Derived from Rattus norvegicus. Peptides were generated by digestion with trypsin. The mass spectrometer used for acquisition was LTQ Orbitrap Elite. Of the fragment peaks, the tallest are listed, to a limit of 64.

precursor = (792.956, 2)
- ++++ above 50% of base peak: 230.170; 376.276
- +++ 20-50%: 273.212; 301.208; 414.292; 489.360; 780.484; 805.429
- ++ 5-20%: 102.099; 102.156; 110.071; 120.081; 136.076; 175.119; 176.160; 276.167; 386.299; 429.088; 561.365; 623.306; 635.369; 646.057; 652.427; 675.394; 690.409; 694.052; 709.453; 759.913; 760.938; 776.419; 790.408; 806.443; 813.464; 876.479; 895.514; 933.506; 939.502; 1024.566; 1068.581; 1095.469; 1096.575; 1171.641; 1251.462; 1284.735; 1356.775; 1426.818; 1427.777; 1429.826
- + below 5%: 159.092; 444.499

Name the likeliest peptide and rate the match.
(+229.16)-ALFEDAGYLK(+229.16), 99%

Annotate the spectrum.
y1	376.276
y2	489.360
y3	652.427
y4	709.453
y5	780.484
y6	895.514
y7	1024.566
y8	1171.641
y9	1284.735
b1	301.208
b2	414.292
b3	561.365
b4	690.409
b5	805.429
b6	876.479
b7	933.506
b8	1096.575
a1	273.212
a2	386.299
imm(F)	120.081
imm(Y)	136.076
tag ion	230.170